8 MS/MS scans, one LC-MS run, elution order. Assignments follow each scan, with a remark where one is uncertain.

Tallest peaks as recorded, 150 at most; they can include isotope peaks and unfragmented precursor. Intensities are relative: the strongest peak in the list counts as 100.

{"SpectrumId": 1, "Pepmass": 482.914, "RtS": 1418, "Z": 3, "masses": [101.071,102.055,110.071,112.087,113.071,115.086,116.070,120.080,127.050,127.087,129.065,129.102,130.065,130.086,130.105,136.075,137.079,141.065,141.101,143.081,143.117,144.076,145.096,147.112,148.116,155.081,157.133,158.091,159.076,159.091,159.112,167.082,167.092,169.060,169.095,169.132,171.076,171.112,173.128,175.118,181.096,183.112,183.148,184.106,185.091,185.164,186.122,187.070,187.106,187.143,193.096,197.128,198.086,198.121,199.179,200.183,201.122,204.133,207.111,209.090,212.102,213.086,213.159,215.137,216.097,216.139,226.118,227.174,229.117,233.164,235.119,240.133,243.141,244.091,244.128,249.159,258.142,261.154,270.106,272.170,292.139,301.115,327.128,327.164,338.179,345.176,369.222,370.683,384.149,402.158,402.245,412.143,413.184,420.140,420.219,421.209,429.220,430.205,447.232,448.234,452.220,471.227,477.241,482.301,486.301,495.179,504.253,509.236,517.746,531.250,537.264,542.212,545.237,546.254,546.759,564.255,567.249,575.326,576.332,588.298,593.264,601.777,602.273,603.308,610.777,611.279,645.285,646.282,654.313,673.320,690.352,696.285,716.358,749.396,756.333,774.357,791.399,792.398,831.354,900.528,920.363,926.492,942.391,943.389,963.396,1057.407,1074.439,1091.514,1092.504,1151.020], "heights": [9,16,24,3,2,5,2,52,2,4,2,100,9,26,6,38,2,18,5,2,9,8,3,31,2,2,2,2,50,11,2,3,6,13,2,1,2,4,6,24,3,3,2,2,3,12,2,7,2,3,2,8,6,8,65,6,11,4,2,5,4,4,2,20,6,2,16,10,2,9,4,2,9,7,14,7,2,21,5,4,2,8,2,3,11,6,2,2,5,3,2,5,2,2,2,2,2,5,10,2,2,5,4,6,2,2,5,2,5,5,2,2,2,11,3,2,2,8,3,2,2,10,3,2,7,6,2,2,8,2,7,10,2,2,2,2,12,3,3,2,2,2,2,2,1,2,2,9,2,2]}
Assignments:
147.112: y1 +K
261.154: y2 +N
447.232: y3 +W
575.326: y4 +K
690.352: y5 +D
791.399: y6 +T
517.746: y8 2+ +GE[+57.0215]
1091.514: y9 +G
546.254: y9 2+
610.777: y10 2+ +E
227.174: b2 +LL
129.102: y1-H2O
130.086: y1-NH3
244.128: y2-NH3
429.220: y3-H2O
430.205: y3-NH3
673.320: y5-NH3
509.236: y8-NH3 2+
601.777: y10-H2O 2+
199.179: a2
244.091: int EGG
327.164: int TDK-H2O
345.176: int TDK
402.158: int GGE[+57.0215]T
531.250: int TDKW
102.055: immonium E
159.091: immonium W
130.105: y1-H2O isotope
148.116: y1 isotope
200.183: a2 isotope
448.234: y3 isotope
546.759: y9 2+ isotope
576.332: y4 isotope
611.279: y10 2+ isotope
792.398: y6 isotope
Possible identities:
  LLEGGE[+57.0215]TDKWNK	70%

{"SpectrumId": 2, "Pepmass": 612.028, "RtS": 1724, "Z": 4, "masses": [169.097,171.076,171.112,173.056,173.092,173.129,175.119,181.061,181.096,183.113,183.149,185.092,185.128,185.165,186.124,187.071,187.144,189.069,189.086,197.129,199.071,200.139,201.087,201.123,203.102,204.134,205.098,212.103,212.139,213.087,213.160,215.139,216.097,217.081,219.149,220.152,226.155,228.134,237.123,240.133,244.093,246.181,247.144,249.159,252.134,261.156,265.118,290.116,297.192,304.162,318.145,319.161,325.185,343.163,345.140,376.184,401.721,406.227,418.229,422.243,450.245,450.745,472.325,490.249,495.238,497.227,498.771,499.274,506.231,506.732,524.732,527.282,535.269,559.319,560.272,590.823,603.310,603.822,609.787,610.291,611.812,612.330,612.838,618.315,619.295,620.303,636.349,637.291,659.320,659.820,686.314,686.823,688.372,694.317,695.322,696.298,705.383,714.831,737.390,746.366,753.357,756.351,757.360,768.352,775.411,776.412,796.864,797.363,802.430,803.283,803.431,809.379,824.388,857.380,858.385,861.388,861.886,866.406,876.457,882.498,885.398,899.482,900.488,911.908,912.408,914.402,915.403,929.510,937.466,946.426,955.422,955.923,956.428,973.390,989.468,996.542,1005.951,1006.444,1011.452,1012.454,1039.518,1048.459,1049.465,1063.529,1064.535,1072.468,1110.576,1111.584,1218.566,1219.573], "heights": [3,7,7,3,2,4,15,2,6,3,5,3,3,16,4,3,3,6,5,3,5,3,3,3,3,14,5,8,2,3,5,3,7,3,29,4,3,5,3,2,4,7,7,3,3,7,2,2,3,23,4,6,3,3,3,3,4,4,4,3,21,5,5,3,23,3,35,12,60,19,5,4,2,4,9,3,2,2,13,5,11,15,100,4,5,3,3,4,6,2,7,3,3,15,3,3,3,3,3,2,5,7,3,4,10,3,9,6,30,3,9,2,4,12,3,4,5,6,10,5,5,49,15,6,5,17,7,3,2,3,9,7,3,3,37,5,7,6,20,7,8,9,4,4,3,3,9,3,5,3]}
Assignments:
204.134: y2 +GK
319.161: y3 +D
418.229: y4 +V
618.315: y6 +AE
1063.529: y10
768.352: y13 2+ +YDH[+57.0215]
796.864: y14 2+ +G
861.388: y15 2+ +E
911.908: y16 2+ +T
955.422: y17 2+ +S
637.291: y17 3+
1005.951: y18 2+ +T
247.144: b2 +VF
304.162: b3 +G
914.402: b16 2+
186.124: y2-H2O
946.426: y17-H2O 2+
219.149: a2
220.152: a2 isotope
797.363: y14 2+ isotope
861.886: y15 2+ isotope
912.408: y16 2+ isotope
955.923: y17 2+ isotope
956.428: y17 2+ 2nd isotope
1006.444: y18 2+ isotope
1064.535: y10 isotope
Possible identities:
  VFGMTSTEGYDH[+57.0215]TESKAEVDGK	50%
  VFGMTSTEGYD[+57.0215]HTESKAEVDGK	20%
Positional isomers that this scan does not fully resolve.

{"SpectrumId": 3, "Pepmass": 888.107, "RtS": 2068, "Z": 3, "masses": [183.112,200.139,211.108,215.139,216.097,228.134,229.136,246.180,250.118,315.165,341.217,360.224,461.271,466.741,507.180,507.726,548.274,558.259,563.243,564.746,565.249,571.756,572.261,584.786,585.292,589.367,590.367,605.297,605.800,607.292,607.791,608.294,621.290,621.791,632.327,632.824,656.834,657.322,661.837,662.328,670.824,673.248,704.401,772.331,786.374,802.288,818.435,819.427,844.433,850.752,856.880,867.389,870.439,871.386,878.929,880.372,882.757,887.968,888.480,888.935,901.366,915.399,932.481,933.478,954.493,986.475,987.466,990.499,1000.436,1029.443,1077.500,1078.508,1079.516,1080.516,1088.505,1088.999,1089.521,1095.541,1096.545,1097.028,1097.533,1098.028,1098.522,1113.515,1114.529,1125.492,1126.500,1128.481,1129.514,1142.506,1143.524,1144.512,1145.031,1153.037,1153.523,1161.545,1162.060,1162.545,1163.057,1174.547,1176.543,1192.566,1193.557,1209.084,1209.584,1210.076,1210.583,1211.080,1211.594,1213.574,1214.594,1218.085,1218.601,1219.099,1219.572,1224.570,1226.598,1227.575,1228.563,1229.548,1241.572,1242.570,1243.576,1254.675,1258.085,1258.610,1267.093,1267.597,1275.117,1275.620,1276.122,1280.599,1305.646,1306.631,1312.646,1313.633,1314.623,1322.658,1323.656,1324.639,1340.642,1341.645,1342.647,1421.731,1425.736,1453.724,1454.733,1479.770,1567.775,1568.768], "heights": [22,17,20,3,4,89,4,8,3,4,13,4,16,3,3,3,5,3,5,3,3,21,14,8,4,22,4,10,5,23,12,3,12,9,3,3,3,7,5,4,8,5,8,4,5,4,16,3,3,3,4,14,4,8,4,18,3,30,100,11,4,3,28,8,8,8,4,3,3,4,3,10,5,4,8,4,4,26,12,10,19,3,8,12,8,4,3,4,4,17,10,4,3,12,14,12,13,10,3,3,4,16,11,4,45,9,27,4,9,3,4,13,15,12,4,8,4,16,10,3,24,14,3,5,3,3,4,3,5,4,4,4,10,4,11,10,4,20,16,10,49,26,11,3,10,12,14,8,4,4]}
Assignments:
246.180: y2 +VK
360.224: y3 +N
461.271: y4 +T
589.367: y5 +K
818.435: y7 +ND
932.481: y8 +N
466.741: y8 2+
1095.541: y9 +Y
548.274: y9 2+
1209.584: y10 +N
605.297: y10 2+
1322.658: y11 +I
661.837: y11 2+
1421.731: y12 +V
1097.028: y18 2+
1161.545: y19 2+ +E
1218.085: y20 2+ +L
1275.117: y21 2+ +N
228.134: b2 +LN
341.217: b3 +L
871.386: b7
1142.506: b9 +RD
571.756: b9 2+
1241.572: b10 +V
621.290: b10 2+
1340.642: b11 +V
670.824: b11 2+
1453.724: b12 +I
1567.775: b13 +N
1258.610: b21 2+
1078.508: y9-NH3
1192.566: y10-NH3
1305.646: y11-NH3
1088.505: y18-NH3 2+
1153.037: y19-NH3 2+
211.108: b2-NH3
563.243: b9-NH3 2+
1143.524: b19-NH3 2+
200.139: a2
1213.574: a10
1312.646: a11
1425.736: a12
216.097: int TN
315.165: int TNV
507.180: int YNND
229.136: b2 isotope
572.261: b9 2+ isotope
590.367: y5 isotope
605.800: y10 2+ isotope
621.791: b10 2+ isotope
933.478: y8 isotope
1079.516: y9-NH3 isotope
1080.516: y9-NH3 2nd isotope
1088.999: y18-NH3 2+ isotope
1096.545: y9 isotope
1097.533: y18 2+ isotope
1098.028: y18 2+ 2nd isotope
1098.522: y18 2+ 3rd isotope
1210.583: y10 isotope
1211.594: y10 2nd isotope
1242.570: b10 isotope
1243.576: b10 2nd isotope
1275.620: y21 2+ isotope
1276.122: y21 2+ 2nd isotope
1323.656: y11 isotope
1341.645: b11 isotope
1342.647: b11 2nd isotope
1454.733: b12 isotope
1568.768: b13 isotope
Possible identities:
  LNLED[+57.0215]NDRDVVINYNNDKTNVK	30%
  LNLEDND[+57.0215]RDVVINYNNDKTNVK	25%
  LNLEDNDRD[+57.0215]VVINYNNDKTNVK	15%
Positional isomers that this scan does not fully resolve.

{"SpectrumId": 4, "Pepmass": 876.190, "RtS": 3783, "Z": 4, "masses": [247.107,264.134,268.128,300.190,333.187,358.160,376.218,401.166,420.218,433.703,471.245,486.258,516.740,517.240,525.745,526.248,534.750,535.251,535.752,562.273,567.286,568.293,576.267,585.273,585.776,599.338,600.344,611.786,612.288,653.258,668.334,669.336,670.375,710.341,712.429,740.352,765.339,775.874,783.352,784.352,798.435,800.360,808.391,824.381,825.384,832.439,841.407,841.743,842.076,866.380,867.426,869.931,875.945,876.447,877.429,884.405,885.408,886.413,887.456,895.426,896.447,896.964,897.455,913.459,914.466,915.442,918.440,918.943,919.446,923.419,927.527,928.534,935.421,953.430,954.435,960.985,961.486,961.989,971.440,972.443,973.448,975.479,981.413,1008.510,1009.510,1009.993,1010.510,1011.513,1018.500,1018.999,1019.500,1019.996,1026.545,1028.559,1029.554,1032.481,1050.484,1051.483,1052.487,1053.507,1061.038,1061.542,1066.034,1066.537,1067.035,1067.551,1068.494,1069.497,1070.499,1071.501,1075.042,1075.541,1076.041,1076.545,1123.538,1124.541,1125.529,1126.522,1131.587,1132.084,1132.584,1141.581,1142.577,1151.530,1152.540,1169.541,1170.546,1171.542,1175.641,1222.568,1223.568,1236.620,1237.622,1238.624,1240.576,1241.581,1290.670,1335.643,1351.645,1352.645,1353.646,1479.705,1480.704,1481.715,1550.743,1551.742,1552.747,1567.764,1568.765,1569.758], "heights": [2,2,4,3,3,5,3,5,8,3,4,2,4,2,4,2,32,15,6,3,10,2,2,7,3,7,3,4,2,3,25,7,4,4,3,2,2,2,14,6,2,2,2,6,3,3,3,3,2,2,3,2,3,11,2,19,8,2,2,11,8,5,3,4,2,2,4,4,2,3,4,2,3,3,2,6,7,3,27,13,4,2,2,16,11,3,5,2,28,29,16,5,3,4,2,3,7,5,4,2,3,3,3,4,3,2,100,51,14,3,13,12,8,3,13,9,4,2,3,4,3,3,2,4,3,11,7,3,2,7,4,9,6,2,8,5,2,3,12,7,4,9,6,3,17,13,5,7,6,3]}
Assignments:
333.187: y3 +SAR
420.218: y4 +S
567.286: y5 +F
668.334: y6 +T
884.405: y8 +TD
971.440: y9 +S
1068.494: y10 +P
534.750: y10 2+
1169.541: y11 +T
585.273: y11 2+
1240.576: y12 +A
300.190: b3 +TVV
710.341: b6 +TDH[+57.0215]
824.381: b7 +N
895.426: b8 +A
1008.510: b9 +I
1123.538: b10 +D
562.273: b10 2+
1236.620: b11 +L
1351.645: b12 +D
1479.705: b13 +Q
740.352: b13 2+
1550.743: b14 +A
775.874: b14 2+
960.985: b17 2+ +KIE
1018.500: b18 2+ +D
1075.042: b19 2+ +L
1131.587: b20 2+ +L
433.703: y8-H2O 2+
953.430: y9-H2O
1050.484: y10-H2O
525.745: y10-H2O 2+
1151.530: y11-H2O
576.267: y11-H2O 2+
1222.568: y12-H2O
611.786: y12-H2O 2+
1335.643: y13-H2O
887.456: b16-H2O 2+
1009.993: b18-NH3 2+
1066.034: b19-H2O 2+
867.426: a8
358.160: int IED
401.166: int PSTD
471.245: int IEDL
486.258: int KIED
526.248: y10-H2O 2+ isotope
535.251: y10 2+ isotope
535.752: y10 2+ 2nd isotope
568.293: y5 isotope
585.776: y11 2+ isotope
612.288: y12-H2O 2+ isotope
669.336: y6 isotope
825.384: b7 isotope
885.408: y8 isotope
886.413: y8 2nd isotope
954.435: y9-H2O isotope
961.486: b17 2+ isotope
961.989: b17 2+ 2nd isotope
972.443: y9 isotope
973.448: y9 2nd isotope
1009.510: b9 isotope
1010.510: b9 2nd isotope
1011.513: b9 3rd isotope
1018.999: b18 2+ isotope
1019.500: b18 2+ 2nd isotope
1019.996: b18 2+ 3rd isotope
1051.483: y10-H2O isotope
1052.487: y10-H2O 2nd isotope
1066.537: b19-H2O 2+ isotope
1067.035: b19-H2O 2+ 2nd isotope
1069.497: y10 isotope
1070.499: y10 2nd isotope
1071.501: y10 3rd isotope
1075.541: b19 2+ isotope
1076.041: b19 2+ 2nd isotope
1076.545: b19 2+ 3rd isotope
1124.541: b10 isotope
1132.084: b20 2+ isotope
1132.584: b20 2+ 2nd isotope
1152.540: y11-H2O isotope
1170.546: y11 isotope
1171.542: y11 2nd isotope
1223.568: y12-H2O isotope
1237.622: b11 isotope
1238.624: b11 2nd isotope
1241.581: y12 isotope
1352.645: b12 isotope
1353.646: b12 2nd isotope
1480.704: b13 isotope
1481.715: b13 2nd isotope
1551.742: b14 isotope
1552.747: b14 2nd isotope
Possible identities:
  TVVTDH[+57.0215]NAIDLDQAKIEDLLATPSTDTFSSAR	50%
  TVVTD[+57.0215]HNAIDLDQAKIEDLLATPSTDTFSSAR	25%
Positional isomers that this scan does not fully resolve.

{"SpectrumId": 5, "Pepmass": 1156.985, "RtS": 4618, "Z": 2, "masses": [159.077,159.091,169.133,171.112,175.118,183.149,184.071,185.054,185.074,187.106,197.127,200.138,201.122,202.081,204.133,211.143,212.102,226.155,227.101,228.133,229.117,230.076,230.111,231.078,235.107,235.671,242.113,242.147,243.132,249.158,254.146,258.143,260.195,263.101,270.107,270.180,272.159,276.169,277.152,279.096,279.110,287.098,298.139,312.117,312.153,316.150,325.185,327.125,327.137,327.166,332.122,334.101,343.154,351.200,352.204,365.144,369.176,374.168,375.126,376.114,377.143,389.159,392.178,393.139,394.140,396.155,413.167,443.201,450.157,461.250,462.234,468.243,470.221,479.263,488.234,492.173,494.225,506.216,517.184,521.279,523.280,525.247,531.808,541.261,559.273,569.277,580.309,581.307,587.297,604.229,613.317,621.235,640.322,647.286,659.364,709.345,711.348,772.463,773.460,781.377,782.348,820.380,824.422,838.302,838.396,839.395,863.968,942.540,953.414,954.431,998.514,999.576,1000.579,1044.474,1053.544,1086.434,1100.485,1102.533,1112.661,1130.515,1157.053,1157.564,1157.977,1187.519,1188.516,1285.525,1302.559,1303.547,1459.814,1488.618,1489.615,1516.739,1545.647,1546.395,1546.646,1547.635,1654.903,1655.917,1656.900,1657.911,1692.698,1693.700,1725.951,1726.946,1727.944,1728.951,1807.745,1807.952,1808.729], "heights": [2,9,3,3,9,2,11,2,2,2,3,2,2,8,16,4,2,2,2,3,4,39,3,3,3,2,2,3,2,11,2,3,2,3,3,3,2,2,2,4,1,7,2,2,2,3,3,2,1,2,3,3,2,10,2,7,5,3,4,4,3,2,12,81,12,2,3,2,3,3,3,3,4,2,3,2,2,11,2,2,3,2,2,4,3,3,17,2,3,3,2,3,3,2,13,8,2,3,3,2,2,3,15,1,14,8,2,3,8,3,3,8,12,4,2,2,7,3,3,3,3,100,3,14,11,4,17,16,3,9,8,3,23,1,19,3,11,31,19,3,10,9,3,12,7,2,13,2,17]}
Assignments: nothing assigned
Possible identities: no reliable match

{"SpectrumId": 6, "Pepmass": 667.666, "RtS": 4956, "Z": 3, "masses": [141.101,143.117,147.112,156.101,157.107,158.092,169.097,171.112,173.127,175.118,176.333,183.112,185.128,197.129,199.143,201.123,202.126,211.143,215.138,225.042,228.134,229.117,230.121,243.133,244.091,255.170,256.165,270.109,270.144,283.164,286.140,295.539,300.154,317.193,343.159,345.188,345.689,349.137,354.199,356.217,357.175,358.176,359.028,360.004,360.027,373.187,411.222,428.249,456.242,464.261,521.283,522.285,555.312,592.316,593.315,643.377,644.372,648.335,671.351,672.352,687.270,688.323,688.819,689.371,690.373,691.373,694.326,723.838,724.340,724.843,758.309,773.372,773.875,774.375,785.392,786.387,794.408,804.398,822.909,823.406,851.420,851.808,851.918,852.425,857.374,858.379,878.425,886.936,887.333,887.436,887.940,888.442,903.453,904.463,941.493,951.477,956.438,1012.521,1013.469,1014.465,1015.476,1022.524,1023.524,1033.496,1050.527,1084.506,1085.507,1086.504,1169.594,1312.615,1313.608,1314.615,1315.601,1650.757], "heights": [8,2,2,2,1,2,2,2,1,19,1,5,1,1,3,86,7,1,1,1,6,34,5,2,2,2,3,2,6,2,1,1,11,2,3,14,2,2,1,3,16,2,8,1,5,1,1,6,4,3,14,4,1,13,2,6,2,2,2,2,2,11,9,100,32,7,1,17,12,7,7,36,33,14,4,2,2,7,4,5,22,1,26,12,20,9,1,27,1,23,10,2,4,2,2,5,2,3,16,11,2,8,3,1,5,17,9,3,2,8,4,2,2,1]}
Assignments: nothing assigned
Possible identities: unknown

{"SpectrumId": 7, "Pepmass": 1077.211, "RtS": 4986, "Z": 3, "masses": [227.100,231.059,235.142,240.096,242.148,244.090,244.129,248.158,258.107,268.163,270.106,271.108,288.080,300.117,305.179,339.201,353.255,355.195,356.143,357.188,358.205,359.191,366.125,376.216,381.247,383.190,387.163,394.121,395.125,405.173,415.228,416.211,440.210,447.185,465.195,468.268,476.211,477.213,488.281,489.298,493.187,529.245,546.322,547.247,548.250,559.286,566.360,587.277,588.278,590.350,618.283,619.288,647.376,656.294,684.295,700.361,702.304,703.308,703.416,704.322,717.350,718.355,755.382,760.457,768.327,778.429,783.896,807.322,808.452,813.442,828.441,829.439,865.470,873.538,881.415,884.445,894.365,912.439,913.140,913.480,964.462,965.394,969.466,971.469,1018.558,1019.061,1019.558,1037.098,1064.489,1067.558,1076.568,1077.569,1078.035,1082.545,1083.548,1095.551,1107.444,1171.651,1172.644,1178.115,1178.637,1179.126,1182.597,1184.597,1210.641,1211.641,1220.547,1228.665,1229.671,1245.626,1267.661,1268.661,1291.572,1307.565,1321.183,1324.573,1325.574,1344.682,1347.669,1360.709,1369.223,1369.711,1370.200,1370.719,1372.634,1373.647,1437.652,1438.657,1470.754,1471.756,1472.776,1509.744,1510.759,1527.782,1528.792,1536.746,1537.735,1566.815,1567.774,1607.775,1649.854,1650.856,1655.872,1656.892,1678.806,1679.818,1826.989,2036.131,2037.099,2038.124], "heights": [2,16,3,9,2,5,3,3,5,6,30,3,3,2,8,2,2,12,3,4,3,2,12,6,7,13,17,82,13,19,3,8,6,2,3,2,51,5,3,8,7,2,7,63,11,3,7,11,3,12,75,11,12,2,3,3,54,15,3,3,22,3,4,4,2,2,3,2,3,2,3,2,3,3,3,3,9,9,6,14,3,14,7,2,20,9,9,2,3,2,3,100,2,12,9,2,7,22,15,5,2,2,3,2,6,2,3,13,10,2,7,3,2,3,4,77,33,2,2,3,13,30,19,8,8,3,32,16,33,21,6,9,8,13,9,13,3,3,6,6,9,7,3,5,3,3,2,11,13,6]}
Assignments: nothing assigned
Possible identities: no peptide assigned

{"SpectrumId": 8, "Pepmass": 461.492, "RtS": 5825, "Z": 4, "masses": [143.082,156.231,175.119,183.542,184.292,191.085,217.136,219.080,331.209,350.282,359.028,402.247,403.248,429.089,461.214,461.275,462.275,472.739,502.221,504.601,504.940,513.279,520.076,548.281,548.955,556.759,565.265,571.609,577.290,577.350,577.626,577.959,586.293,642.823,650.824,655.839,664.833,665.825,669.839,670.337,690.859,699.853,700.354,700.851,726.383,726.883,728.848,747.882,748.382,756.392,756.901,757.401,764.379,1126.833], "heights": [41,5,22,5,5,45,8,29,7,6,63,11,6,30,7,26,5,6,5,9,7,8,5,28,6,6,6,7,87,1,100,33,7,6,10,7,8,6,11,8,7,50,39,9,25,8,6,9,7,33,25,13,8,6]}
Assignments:
175.119: y1 +R
331.209: y3 +GV
402.247: y4 +A
565.265: y10 2+
699.853: y13 2+ +AVV
756.392: y14 2+ +L
556.759: y10-NH3 2+
690.859: y13-H2O 2+
747.882: y14-NH3 2+
403.248: y4 isotope
700.354: y13 2+ isotope
700.851: y13 2+ 2nd isotope
748.382: y14-NH3 2+ isotope
756.901: y14 2+ isotope
757.401: y14 2+ 2nd isotope
Possible identities:
  ISMLAVVGYLVQEAGVR and a calcium ion in place of two protons (+37.947 Da), position not fixed by the fragments	40%

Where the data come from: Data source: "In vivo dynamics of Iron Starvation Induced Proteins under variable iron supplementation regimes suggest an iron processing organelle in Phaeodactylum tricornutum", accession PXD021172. Organism: Phaeodactylum tricornutum. Conditions of this sample: material: cells. Proteolysis was carried out with trypsin. The spectra were recorded on Q Exactive Plus.